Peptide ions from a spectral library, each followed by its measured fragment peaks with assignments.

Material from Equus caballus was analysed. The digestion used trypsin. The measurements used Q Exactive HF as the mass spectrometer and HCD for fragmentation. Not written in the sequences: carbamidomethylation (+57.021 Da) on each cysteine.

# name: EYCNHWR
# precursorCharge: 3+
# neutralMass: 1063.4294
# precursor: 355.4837
MZ           Relative (%) annotation
114.292      5
129.066      5
129.102      12
133.043      18           immonium C(cam)
136.076      82           immonium Y
153.065      6
171.961      6
175.119      31           y1
180.404      6
200.902      5
202.087      9
228.157      33
228.189      15
240.098      6
247.108      64
249.632      16           y3(2+)
267.000      7
277.134      6
285.009      100
288.202      7
289.628      11
298.140      9            y4-17(2+)
300.474      6
306.653      11           y4(2+)
324.148      6            int HW
361.198      29           y2
369.148      6
369.643      8
370.207      9
375.221      7
377.664      6
378.156      42           y5-17(2+)
386.667      38           y5(2+)
452.269      15
468.206      7
468.701      8
498.256      20           y3
612.299      14           y4
739.405      10
Posterior probability: 99%

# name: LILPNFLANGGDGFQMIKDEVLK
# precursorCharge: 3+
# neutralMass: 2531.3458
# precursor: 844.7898
MZ           Relative (%) annotation
175.120      14
184.108      7            int PN-28
199.181      81           a2
212.103      32           int PN
227.176      82           b2
228.152      78
228.184      100
243.108      9            int ANG
260.198      10           y2
263.139      22
338.182      9
340.262      7            b3
359.171      30           int PNF
427.228      9
444.264      9
472.255      19           int LPNF
488.312      8            y4
543.295      10           y9-18(2+)
552.959      8
638.301      10
654.352      10           y11(2+)
726.027      10
731.434      10           y6
731.708      35           y20(3+)
733.333      8
767.350      15
768.887      18           y14(2+)
769.733      15
825.919      26           y15(2+)
826.895      9
827.383      14
835.401      9
857.401      8
861.430      24           y16(2+)
861.937      30           y16(2+) iso1
880.429      8
917.970      32           y17(2+)
975.545      15           y8
991.502      17           y18(2+)
1008.496     15
1009.521     10
1049.032     17
1057.481     9
1088.536     22           y20-17(2+)
1097.062     62           y20(2+)
1097.549     47
1153.583     12           y21(2+)
1185.580     13
1398.677     10
1536.765     10           y14
1650.783     9            y15
1722.854     10
Posterior probability: 99%

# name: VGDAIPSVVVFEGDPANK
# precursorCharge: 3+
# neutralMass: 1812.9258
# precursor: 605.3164
MZ           Relative (%) annotation
157.097      8            b2
159.091      5
167.082      6            int PS-18
171.148      6            int VV-28
173.128      7
179.714      3
185.092      5            int PS
190.645      4
199.145      6            int VV
201.124      6
219.149      11           int VF-28
223.107      4
228.145      13
228.176      89
244.094      12           int GDA
244.128      5            a3
247.144      6            int VF
249.124      10           int FE-28
261.155      17           y2
266.150      10           int PSV-18
272.124      10           b3
277.117      10           int FE
283.141      11           int PAN
284.123      6            int DPA
284.160      12           int PSV
292.130      6
315.166      8            y3-17
329.181      4
332.193      4            y3
343.161      27           b4
355.235      10
357.178      12           int GDAI
361.199      6
383.229      30           int PSVV
411.231      11
412.219      14           y4-17
428.250      21           a5
429.246      100          y4
439.209      6            y8(2+)
449.168      5            int FEGD
456.245      26           b5
482.299      15           int PSVVV
522.267      4
544.271      7            y5
555.292      4
601.294      45           y6
608.307      5
622.315      8            b7-18
623.328      5
626.312      6
640.336      11           b7
712.331      5            y7-18
721.387      9            b8-18
725.391      7
730.338      33           y7
739.396      27           b8
838.464      16           b9
877.408      62           y8
937.547      6            b10
938.532      4
976.487      23           y9
977.470      12
1060.536     4
1075.531     5            y10
Posterior probability: 99%

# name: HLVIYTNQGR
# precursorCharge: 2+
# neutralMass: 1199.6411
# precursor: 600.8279
MZ           Relative (%) annotation
129.102      1
136.076      2            immonium Y
138.066      4
143.118      1
145.097      3
147.113      2
166.061      2
173.092      2
175.119      3            y1
178.134      4
185.164      2            int LV-28
206.129      2
213.160      2            int LV
223.155      56           a2
228.169      6
232.140      1            y2
234.124      1
251.150      64           b2
332.208      22           b3-18
350.219      17           b3
360.198      1            y3
435.307      1            a4
457.215      1            y4-17
463.304      4            b4
474.243      2            y4
558.259      1            y5-17
575.289      8            y5
591.822      6            parent-18(2+)
626.367      1            b5
721.328      2            y6-17
738.352      26           y6
814.383      1
834.407      1            y7-17
851.436      45           y7
933.487      2            y8-17
950.505      100          y8
1029.474     2
1063.589     29           y9
Posterior probability: 99%

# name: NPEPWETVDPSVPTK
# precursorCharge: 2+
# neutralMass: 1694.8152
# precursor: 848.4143
MZ           Relative (%) annotation
155.081      2
159.092      12           immonium W
195.077      5            b2-17
198.124      2
199.108      4
203.086      9
212.103      12           b2
216.135      13
217.119      2
228.146      2
228.177      9
234.145      100
248.162      2            y2
256.144      2
258.126      2
282.110      3
284.140      3
286.122      38
306.109      2
313.154      2            a3
314.117      52
324.119      10           b3-17
331.161      8
341.146      12           b3
345.214      21           y3
349.172      42
389.146      2
413.184      3            int EPW
439.159      3
455.174      8
456.188      10
472.201      25
483.170      18
498.167      2
500.197      24
514.228      2            int PWET
517.241      2
535.251      9
570.202      4
587.227      4
598.198      6
615.223      27
628.367      19           y6
657.233      4
672.298      2
674.261      2
678.345      6            y12(2+)
685.232      3
689.328      4
702.256      10
728.327      6            int PWETVD
743.393      3            y7
812.347      2
813.326      2
830.351      30
831.337      7
842.460      1            y8
943.512      5            y9
993.464      2
1011.478     3
1068.474     1            b9
1072.552     5            y10
1258.628     3            y11
1355.688     18           y12
Posterior probability: 99%